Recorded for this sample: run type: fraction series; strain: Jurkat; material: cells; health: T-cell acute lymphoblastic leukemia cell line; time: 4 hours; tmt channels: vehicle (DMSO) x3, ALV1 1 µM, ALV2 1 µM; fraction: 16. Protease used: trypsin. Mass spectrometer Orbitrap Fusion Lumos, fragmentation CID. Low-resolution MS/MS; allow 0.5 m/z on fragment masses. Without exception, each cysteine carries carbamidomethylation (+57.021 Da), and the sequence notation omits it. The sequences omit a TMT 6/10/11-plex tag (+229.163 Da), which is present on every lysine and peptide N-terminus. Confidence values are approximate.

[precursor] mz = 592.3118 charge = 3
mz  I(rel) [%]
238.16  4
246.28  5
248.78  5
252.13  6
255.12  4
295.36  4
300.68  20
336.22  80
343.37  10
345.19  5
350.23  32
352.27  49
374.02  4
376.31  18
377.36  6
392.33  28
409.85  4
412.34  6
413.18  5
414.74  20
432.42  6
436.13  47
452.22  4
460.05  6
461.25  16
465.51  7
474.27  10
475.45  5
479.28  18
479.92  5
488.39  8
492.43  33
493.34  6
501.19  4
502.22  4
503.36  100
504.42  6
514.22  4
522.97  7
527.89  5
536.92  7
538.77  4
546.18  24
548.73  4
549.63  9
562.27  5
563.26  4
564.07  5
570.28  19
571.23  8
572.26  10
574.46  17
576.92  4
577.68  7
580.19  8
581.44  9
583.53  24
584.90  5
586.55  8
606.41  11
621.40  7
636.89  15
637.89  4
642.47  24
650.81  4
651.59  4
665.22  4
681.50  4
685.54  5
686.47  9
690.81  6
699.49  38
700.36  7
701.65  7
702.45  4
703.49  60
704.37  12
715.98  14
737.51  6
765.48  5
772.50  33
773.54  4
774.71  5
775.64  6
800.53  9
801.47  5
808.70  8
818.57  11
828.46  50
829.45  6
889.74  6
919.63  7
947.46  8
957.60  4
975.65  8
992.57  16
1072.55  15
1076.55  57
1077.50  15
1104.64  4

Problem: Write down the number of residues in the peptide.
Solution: A total of 13 residues.

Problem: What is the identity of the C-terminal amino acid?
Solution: Arginine, symbol R.

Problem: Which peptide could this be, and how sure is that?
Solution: ICPVEFN[-17.0265]PNFVAR, probable

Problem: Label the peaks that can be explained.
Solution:
503.36 → b2+
703.49 → y6+
1076.55 → y9+
828.46 → b5+
352.27 → y6++
699.49 → b4+
492.43 → y4+
350.23 → b4++
642.47 → b9++
479.28 → b6-H2O++
1077.50 → y9+ iso1
1072.55 → b7+
636.89 → y11++
715.98 → b10++
704.37 → y6+ iso1
606.41 → y5+
343.37 → b1+
474.27 → y8++ or y4-H2O+
686.47 → y6-NH3+
800.53 → y7+ or a5+
947.46 → y8+
586.55 → prec-H2O+++
975.65 → b6+
700.36 → b4+ iso1
493.34 → y4+ iso1
504.42 → b2+ iso1
829.45 → b5+ iso1
246.28 → y2+
345.19 → y3+
765.48 → b11++
538.77 → y9++
681.50 → b4-H2O+
957.60 → b6-H2O+